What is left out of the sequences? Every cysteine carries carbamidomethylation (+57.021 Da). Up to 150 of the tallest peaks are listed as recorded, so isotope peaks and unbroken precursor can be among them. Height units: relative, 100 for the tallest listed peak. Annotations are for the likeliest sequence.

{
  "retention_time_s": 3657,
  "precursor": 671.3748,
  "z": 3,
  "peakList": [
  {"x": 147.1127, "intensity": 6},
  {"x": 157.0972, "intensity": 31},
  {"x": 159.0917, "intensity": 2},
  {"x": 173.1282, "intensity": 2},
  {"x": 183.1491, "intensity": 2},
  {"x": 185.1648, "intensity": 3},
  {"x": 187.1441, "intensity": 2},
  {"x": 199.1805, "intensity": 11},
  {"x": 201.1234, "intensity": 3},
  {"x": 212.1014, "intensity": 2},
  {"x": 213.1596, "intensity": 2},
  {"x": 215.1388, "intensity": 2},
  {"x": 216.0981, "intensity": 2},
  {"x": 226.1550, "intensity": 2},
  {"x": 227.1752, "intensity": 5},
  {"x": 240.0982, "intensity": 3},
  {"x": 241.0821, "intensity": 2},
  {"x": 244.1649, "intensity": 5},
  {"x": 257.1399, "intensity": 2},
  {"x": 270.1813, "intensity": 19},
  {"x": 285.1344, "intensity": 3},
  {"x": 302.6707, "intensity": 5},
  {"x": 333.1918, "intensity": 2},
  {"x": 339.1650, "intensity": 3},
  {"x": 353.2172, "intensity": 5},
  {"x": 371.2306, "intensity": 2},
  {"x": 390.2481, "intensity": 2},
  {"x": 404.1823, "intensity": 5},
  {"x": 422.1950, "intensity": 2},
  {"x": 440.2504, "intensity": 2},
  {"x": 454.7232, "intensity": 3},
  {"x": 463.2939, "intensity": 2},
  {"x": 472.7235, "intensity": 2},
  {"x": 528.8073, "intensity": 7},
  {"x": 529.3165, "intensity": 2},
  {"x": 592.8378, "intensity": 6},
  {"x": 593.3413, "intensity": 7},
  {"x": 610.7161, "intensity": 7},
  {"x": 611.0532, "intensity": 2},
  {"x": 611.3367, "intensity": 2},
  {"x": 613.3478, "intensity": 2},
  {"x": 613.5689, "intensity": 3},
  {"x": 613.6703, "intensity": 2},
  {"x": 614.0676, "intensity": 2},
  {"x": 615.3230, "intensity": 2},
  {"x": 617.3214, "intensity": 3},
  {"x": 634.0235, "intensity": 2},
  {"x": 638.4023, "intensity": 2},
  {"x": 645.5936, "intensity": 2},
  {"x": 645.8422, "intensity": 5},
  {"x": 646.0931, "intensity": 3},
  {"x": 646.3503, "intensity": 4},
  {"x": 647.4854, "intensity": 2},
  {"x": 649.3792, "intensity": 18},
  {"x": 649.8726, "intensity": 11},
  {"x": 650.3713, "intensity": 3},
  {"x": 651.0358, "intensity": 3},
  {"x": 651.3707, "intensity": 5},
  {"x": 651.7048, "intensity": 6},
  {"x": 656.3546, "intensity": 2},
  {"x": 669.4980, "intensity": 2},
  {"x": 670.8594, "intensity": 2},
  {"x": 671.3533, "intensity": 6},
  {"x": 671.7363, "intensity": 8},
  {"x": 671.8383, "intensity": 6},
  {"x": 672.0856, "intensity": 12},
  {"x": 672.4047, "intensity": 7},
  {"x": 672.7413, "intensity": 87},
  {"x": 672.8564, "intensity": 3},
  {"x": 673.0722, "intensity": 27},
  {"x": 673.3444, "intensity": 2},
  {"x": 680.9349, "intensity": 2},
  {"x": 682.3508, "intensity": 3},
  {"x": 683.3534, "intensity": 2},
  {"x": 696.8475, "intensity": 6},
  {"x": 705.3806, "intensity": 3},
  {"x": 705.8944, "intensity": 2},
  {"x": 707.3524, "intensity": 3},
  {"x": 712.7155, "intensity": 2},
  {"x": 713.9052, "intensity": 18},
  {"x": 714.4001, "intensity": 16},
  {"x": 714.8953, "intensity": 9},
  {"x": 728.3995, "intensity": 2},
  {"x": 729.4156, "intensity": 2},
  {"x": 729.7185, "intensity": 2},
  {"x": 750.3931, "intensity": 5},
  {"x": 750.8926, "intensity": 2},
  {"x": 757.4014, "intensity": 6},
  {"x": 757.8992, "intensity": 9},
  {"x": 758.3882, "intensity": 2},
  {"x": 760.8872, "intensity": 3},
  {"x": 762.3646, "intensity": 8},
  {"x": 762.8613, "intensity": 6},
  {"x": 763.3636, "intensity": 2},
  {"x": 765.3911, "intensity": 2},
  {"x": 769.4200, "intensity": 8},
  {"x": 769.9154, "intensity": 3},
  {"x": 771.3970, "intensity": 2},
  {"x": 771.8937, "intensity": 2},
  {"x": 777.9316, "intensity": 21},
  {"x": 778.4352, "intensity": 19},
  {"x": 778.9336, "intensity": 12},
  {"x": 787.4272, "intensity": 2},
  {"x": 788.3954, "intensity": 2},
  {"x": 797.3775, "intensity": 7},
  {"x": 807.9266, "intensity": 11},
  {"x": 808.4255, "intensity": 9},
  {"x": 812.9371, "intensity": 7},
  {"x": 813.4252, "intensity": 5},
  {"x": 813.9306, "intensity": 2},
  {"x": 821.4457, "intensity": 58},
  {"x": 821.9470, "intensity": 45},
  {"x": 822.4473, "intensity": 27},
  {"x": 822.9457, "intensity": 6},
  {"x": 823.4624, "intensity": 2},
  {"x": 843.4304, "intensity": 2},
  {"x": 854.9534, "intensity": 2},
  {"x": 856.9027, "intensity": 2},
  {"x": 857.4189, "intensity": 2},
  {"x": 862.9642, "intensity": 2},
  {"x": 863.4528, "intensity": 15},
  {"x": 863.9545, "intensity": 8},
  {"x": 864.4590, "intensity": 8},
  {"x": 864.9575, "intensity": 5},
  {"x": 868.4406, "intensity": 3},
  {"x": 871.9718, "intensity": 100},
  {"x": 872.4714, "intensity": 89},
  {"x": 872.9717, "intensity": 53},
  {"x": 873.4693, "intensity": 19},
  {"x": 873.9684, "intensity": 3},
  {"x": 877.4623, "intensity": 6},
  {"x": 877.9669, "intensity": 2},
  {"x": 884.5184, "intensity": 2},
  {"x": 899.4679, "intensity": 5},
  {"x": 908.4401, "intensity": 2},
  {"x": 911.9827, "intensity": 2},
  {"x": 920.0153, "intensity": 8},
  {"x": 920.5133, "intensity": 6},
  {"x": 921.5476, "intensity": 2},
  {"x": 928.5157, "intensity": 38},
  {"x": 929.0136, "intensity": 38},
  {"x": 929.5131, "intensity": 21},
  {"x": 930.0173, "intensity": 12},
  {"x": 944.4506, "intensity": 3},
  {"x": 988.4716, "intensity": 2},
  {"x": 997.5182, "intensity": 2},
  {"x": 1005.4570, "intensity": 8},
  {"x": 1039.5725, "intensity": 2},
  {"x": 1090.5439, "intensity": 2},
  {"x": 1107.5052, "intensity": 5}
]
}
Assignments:
147.11  y1
157.10  b1
187.14  LT-CO internal
215.14  LT internal
216.10  SQ internal
226.16  y2-H2O
244.16  y2
270.18  b2
353.22  b3-H2O
371.23  b3
440.25  b4-H2O
528.81  y8++
592.84  y9++
593.34  y9++ isotope
649.38  y10++
705.38  y11-NH3++
713.91  y11++
750.39  b12++
750.89  b12++ isotope
769.42  y12-NH3++
769.92  y12-NH3++ isotope
777.93  y12++
778.44  y12++ isotope
778.93  y12++ 2nd isotope
812.94  y13-NH3++
821.45  y13++
821.95  y13++ isotope
822.45  y13++ 2nd isotope
822.95  y13++ 3rd isotope
862.96  y14-H2O++
863.45  y14-NH3++
863.95  y14-NH3++ isotope
864.46  y14-NH3++ 2nd isotope
864.96  y14-NH3++ 3rd isotope
871.97  y14++
872.47  y14++ isotope
872.97  y14++ 2nd isotope
873.47  y14++ 3rd isotope
928.52  y15++
929.01  y15++ isotope
929.51  y15++ 2nd isotope
930.02  y15++ 3rd isotope
ID: [Carbamyl]-LLTSQELQMQRQIRPK
Certainty: high, 99%
Lower-ranked matches: none close
PTMs: carbamylation on the N-terminus; Calculated mass: 2011.0997 Da; Intensity explained: 60%; Bond coverage: 11 of 15; Taxon: Homo sapiens; Order not fixed by the main ion series: M9-Q12, I13-R14

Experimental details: Biological source: Homo sapiens. The sample: strain: U2OS; treatment: untreated; time: 0 h; extract: His10-SUMO-2 conjugate purification (denaturing). Peptides were generated by digestion with trypsin. Note that fragmentation was by HCD.